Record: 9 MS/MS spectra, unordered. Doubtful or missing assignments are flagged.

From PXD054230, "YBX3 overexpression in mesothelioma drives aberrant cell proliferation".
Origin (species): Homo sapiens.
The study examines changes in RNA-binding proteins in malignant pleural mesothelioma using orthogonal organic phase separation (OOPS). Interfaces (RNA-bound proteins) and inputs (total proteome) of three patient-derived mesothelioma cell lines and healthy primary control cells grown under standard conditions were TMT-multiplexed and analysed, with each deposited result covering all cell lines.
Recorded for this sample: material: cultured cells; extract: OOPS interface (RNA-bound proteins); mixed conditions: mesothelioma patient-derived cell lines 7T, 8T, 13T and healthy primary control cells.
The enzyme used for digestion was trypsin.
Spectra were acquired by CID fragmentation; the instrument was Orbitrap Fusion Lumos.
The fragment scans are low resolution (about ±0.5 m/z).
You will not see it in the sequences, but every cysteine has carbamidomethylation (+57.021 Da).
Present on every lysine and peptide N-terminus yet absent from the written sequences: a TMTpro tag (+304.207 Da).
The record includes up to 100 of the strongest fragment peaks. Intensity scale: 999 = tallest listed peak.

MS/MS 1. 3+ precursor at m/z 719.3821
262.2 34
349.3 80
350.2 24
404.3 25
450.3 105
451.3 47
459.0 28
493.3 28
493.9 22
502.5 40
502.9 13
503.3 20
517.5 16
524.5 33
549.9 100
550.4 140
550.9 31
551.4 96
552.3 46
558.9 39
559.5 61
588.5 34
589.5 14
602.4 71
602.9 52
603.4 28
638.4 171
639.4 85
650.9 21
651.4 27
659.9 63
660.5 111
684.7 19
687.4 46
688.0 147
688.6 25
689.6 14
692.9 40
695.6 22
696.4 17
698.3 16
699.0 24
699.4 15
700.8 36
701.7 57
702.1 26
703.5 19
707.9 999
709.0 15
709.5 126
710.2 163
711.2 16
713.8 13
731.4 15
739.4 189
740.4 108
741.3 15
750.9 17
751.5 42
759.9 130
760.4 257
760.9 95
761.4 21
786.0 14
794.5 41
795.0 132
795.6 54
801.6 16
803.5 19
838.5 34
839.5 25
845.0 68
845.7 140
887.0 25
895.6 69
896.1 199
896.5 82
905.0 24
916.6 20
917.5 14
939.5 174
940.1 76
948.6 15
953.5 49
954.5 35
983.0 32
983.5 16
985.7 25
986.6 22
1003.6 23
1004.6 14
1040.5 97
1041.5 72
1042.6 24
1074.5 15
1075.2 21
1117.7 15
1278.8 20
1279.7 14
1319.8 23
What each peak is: 739.4 (y7), 638.4 (y6), 759.9 (b12 2+), 709.5 (b11 2+), 740.4 (y7 isotope), 450.3 (y4), 1040.5 (y10), 551.4 (y5), 639.4 (y6 isotope), 349.3 (y3), 1041.5 (y10 isotope), 602.4 (b9 2+), 895.6 (b15-H2O 2+), 845.0 (b14-H2O 2+), 659.9 (b10 2+), 953.5 (y9), 552.3 (y5 isotope), 687.4 (b4), 794.5 (b13-H2O 2+), 954.5 (y9 isotope), 262.2 (y2), 838.5 (y8), 588.5 (b3), 985.7 (b7-H2O), 404.3 (b1), 350.2 (y3 isotope), 1003.6 (b7), 650.9 (b10-H2O 2+), 589.5 (b3 isotope), 1004.6 (b7 isotope)
Best match: VALVNDSLSDVTSTTSSR
Certainty: high
Elemental formula: C83[13C]7H155N23[15N]2O35; Order not fixed by the main ion series: A2-L3, N5-S7, S17-R18

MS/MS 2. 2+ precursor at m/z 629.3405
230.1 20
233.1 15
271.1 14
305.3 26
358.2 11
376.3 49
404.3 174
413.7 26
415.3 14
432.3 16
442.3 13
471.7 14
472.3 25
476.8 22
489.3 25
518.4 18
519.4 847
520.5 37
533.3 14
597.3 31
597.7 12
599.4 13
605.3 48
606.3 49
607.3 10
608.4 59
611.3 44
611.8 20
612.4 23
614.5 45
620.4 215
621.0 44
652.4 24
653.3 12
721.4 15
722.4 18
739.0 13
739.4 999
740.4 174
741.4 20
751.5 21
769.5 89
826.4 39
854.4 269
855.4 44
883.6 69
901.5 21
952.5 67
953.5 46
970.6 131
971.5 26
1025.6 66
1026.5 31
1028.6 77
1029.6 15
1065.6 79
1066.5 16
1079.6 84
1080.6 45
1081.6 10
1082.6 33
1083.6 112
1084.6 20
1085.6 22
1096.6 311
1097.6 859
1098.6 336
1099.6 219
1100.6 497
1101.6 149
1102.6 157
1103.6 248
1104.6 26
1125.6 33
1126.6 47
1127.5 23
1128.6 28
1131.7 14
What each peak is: 739.4 (y7), 519.4 (b2), 854.4 (y8), 620.4 (p-H2O 2+), 740.4 (y7 isotope), 404.3 (b1), 970.6 (b7), 1083.6 (b8), 769.5 (b4), 1065.6 (b8-H2O), 883.6 (b6), 952.5 (b7-H2O), 376.3 (a1), 606.3 (b3), 953.5 (b7-H2O isotope), 855.4 (y8 isotope), 826.4 (b5), 520.5 (b2 isotope), 971.5 (b7 isotope), 489.3 (y5), 472.3 (y5-NH3), 652.4 (y6), 751.5 (b4-H2O), 1084.6 (b8 isotope), 1066.5 (b8-H2O isotope), 653.3 (y6 isotope), 607.3 (b3 isotope)
Best match: VDSYGGSLR
Certainty: very high
Elemental formula: C48[13C]7H89N13[15N]2O18; Order not fixed by the main ion series: none

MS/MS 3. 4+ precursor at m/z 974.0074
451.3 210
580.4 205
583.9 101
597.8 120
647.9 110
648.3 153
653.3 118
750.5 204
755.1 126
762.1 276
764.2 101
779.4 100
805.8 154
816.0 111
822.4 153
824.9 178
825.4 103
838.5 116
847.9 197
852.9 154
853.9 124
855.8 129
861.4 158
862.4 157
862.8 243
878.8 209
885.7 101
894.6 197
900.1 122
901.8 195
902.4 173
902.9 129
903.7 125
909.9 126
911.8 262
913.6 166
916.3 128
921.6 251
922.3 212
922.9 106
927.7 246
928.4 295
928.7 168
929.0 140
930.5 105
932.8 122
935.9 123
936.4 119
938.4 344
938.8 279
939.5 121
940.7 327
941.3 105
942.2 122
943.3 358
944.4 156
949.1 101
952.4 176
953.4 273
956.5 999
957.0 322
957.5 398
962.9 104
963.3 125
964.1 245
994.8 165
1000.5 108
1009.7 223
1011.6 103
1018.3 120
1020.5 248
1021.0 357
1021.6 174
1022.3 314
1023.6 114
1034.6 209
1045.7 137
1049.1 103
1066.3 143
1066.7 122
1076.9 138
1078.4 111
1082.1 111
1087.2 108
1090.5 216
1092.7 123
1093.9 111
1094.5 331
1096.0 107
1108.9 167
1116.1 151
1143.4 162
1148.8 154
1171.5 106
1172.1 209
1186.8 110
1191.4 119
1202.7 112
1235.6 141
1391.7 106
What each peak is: 956.5 (b16 2+), 1021.0 (y16 2+), 927.7 (b15 2+), 451.3 (y1), 580.4 (y2), 750.5 (y4)
Best match: AFMEALQAGADISMIGQFGVGFYSAYLVAEK
Certainty: low

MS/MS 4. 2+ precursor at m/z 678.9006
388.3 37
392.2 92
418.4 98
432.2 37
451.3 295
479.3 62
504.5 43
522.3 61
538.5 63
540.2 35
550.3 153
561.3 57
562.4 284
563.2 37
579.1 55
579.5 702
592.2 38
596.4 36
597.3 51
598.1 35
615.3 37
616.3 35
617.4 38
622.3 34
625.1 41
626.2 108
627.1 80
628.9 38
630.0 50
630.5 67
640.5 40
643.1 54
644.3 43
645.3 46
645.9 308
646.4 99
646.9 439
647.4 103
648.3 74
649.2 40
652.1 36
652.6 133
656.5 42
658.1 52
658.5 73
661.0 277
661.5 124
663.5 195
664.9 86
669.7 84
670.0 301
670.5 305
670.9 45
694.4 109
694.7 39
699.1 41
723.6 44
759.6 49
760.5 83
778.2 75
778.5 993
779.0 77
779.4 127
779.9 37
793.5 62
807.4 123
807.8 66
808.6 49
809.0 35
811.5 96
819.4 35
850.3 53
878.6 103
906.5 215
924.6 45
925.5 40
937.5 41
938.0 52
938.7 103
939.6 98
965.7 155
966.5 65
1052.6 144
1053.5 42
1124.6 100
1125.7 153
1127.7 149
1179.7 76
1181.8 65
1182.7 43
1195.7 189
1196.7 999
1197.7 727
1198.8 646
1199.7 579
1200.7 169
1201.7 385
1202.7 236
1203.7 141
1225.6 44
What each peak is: 778.5 (b5), 579.5 (y2), 670.0 (p-H2O 2+), 451.3 (a2 or y1), 562.4 (y2-NH3), 906.5 (b6), 663.5 (b4), 965.7 (y6), 550.3 (b3), 807.4 (y4), 694.4 (y3), 878.6 (y5), 392.2 (b1), 760.5 (b5-H2O), 966.5 (y6 isotope), 479.3 (b2), 522.3 (a3), 563.2 (y2-NH3 isotope)
Best match: SSALDQK
Certainty: very high
Elemental formula: C46[13C]14H103N11[15N]4O19; Order not fixed by the main ion series: none

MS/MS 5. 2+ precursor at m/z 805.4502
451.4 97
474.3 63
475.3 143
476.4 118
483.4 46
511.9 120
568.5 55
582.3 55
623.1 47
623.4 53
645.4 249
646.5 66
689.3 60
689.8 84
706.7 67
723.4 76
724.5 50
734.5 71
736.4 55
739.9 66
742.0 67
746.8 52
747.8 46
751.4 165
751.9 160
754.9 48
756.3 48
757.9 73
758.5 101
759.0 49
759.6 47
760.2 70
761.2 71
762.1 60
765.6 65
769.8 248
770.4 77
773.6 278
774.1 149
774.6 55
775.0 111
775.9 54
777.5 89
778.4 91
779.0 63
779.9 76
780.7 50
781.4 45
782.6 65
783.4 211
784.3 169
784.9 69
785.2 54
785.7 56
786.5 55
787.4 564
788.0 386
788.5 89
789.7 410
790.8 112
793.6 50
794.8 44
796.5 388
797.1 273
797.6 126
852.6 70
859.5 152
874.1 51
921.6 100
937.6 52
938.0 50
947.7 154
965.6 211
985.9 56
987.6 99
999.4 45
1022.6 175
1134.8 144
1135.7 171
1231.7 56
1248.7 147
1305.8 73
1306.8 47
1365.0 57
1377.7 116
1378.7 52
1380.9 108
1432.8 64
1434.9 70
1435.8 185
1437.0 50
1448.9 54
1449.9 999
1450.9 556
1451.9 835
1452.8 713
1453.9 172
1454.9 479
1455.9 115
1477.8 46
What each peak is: 796.5 (p-H2O 2+), 645.4 (y7), 965.6 (b6), 1435.8 (b12), 1022.6 (b7), 1135.7 (b8), 751.4 (b4), 859.5 (y9), 1248.7 (y12), 1134.8 (y11), 475.3 (y5), 476.4 (b2), 758.5 (y8), 987.6 (y10), 723.4 (a4), 734.5 (b4-NH3), 852.6 (b5), 646.5 (y7 isotope), 1231.7 (y12-NH3), 623.4 (b3), 937.6 (a6), 1437.0 (b12 isotope)
Best match: GNFQTIGLSAAAR
Certainty: very high
Elemental formula: C64[13C]7H117N19[15N]2O21; Order not fixed by the main ion series: S9-A12

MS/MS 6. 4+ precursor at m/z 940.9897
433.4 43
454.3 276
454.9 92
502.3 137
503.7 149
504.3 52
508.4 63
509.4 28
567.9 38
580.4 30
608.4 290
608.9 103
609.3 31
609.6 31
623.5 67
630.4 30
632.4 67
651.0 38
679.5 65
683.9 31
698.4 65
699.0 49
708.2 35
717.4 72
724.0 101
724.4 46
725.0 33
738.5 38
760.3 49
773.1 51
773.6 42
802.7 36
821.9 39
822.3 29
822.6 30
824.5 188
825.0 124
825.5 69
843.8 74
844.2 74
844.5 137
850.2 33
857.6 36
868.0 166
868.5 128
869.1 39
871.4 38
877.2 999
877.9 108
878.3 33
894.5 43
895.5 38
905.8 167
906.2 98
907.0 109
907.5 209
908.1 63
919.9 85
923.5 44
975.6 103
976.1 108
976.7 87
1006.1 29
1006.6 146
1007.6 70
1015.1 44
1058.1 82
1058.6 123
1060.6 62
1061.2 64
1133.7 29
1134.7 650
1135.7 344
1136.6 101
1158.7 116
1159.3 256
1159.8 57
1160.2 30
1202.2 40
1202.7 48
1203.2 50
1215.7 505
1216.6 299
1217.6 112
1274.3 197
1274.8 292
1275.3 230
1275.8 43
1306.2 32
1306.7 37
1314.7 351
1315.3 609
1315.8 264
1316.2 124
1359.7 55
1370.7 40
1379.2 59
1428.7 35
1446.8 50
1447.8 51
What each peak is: 1134.7 (b7), 1135.7 (b7 isotope), 907.5 (b5), 1274.3 (b18 2+), 1006.6 (b6), 844.5 (y18 3+), 1058.1 (b17 2+), 1007.6 (b6 isotope), 632.4 (b3), 508.4 (y2), 1060.6 (y6), 1359.7 (b9), 504.3 (b2), 1447.8 (b10 isotope), 1446.8 (b10), 760.3 (b4), 509.4 (y2 isotope)
Best match: QAQQM[Oxidation]VQPQSPVAVSQSKPGCYDNGK
Certainty: high
Elemental formula: C142[13C]21H265N39[15N]6O51S2; Order not fixed by the main ion series: Q1-A2, P11-S17, P19-G20, C21-N24, G25-K26

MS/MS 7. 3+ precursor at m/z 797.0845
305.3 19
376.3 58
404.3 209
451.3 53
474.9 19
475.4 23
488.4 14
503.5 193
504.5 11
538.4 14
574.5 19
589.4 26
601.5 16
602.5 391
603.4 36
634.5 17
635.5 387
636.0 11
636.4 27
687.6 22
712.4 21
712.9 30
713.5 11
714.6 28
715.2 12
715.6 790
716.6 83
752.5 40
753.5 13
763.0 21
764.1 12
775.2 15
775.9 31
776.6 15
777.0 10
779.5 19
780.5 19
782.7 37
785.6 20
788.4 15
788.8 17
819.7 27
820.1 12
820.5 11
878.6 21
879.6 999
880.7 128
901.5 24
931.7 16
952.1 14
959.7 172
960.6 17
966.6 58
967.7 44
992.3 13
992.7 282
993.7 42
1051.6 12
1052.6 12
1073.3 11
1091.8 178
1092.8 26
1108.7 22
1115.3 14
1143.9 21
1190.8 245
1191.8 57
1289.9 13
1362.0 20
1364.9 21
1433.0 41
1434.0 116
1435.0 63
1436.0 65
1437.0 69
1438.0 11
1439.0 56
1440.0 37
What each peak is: 635.5 (y11 2+), 992.7 (y18 2+), 966.6 (b6), 967.7 (b6 isotope), 752.5 (y6), 589.4 (y5), 763.0 (b12 2+), 712.4 (y13 2+), 753.5 (y6 isotope)
Best match: TLQATFPGAFGELYTQNAR
Certainty: high
Elemental formula: C102[13C]7H166N26[15N]2O32; Order not fixed by the main ion series: L2-F6, P7-G8, A9-E12, T15-R19

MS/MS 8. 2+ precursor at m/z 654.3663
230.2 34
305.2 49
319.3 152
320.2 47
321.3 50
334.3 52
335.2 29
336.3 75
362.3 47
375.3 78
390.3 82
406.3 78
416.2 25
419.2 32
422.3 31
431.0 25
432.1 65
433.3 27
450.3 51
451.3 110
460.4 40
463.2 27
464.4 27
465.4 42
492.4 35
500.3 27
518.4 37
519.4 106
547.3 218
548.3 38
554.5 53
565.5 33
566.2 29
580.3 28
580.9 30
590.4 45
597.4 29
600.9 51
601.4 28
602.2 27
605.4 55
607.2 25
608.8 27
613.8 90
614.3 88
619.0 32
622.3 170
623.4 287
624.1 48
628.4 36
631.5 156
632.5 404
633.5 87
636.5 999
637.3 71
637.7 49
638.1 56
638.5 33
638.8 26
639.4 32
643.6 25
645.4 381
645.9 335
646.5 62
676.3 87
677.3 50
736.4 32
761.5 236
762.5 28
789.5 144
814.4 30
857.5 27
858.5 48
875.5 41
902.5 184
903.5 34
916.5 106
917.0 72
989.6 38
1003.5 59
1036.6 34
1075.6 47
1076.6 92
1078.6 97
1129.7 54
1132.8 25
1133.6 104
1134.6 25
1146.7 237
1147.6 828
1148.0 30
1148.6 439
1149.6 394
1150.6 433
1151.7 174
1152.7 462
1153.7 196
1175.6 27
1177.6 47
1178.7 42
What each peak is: 632.5 (b3), 645.4 (p-H2O 2+), 761.5 (b4), 547.3 (y5), 902.5 (y8), 319.3 (y3), 789.5 (y7), 519.4 (b2), 1133.6 (b8), 1076.6 (b7), 614.3 (b3-H2O), 633.5 (b3 isotope), 676.3 (y6), 406.3 (b1), 677.3 (y6 isotope), 858.5 (b5-NH3), 875.5 (b5), 989.6 (b6), 548.3 (y5 isotope), 903.5 (y8 isotope), 762.5 (b4 isotope), 857.5 (b5-H2O), 416.2 (y4-NH3), 1134.6 (b8 isotope)
Best match: TILENNSGR
Certainty: very high
Elemental formula: C48[13C]7H95N15[15N]2O19; Order not fixed by the main ion series: none

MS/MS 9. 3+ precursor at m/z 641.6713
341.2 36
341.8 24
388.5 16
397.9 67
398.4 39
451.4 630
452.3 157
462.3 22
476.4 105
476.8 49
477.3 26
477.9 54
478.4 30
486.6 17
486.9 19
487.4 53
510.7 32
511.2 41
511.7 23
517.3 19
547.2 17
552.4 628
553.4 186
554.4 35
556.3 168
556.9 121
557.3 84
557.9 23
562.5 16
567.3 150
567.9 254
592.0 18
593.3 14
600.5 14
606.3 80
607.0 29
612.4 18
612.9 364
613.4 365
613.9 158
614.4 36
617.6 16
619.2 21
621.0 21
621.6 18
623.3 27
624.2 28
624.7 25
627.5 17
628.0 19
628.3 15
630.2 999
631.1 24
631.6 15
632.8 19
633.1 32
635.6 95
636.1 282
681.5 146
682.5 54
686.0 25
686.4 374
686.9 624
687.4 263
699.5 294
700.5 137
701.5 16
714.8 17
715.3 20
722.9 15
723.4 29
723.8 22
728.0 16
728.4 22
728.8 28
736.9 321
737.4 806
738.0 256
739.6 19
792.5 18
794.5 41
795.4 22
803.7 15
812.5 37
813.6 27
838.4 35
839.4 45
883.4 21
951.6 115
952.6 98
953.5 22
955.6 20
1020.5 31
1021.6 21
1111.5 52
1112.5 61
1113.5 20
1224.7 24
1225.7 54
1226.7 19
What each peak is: 451.4 (y1), 552.4 (y2), 686.4 (b9 2+), 612.9 (b8 2+), 736.9 (b10 2+), 699.5 (y3), 636.1 (p-H2O 3+), 553.4 (y2 isotope), 556.3 (b7 2+), 452.3 (y1 isotope), 681.5 (y3-H2O), 700.5 (y3 isotope), 951.6 (b6), 476.4 (b6 2+), 1111.5 (b7), 794.5 (y4-H2O), 812.5 (y4), 838.4 (b5), 723.4 (b4), 1224.7 (b8), 795.4 (y4-H2O isotope)
Best match: SDSEDICLFTK
Certainty: very high
Elemental formula: C71[13C]14H137N15[15N]4O28S; Order not fixed by the main ion series: S1-E4